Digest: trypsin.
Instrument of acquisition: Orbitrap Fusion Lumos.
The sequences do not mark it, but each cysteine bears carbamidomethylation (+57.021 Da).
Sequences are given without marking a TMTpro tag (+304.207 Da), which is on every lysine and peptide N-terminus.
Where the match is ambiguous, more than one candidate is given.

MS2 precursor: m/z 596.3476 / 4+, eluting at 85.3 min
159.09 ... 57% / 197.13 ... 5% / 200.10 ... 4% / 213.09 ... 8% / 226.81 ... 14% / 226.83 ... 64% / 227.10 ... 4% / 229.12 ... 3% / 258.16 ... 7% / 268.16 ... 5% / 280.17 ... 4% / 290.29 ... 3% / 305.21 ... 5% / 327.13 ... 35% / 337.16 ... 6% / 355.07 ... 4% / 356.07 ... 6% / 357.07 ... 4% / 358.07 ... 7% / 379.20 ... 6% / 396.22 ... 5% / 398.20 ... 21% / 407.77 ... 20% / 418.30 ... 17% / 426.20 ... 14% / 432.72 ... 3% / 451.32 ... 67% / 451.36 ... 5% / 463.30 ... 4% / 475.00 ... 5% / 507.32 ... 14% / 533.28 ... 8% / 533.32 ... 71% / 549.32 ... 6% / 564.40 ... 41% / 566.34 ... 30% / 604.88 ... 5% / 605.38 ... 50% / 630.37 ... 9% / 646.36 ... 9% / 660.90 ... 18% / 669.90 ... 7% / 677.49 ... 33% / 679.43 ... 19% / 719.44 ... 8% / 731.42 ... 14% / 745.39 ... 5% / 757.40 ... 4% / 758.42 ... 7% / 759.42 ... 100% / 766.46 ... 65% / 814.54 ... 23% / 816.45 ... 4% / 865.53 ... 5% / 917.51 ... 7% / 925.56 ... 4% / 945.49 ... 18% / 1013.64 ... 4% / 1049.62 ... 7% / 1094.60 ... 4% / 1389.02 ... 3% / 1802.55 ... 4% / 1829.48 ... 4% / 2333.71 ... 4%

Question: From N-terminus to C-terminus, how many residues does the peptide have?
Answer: 15 residues long.

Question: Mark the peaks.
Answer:
mz,ion
451.32,y1 +K
564.40,y2 +I
677.49,y3 +L
814.54,y4 +H
407.77,y4++
1013.64,y6 +AQ
507.32,y6++
605.38,y8++ +PV
669.90,y9++ +E
719.44,y10++ +V
418.30,b1 +I
533.32,b2 +D
630.37,b3 +P
759.42,b4 +E
945.49,b5 +W
463.30,y5-NH3++
660.90,y9-H2O++
731.42,a4
917.51,a5
197.13,internal PV
200.10,internal AQ
213.09,internal DP
227.10,internal PE
229.12,internal VE
268.16,internal PVA
337.16,internal AQH
396.22,internal PVAQ
533.28,internal PVAQH
646.36,internal PVAQHL
159.09,imm(W)
305.21,whole tag

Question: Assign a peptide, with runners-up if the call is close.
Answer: IDPEWVEPVAQHLIK
Est. probability: 0.99
Runners-up: nothing close

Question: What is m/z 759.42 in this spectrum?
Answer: You are looking at b4 at m/z 759.42, which corresponds to the first 4 residues (IDPE), charge 1+.

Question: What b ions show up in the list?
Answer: b1, b2, b3, b4 and b5.

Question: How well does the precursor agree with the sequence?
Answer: The theoretical value, m/z 596.3474, yields a relative error of +0.4 ppm.

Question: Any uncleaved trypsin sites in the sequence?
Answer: No missed sites.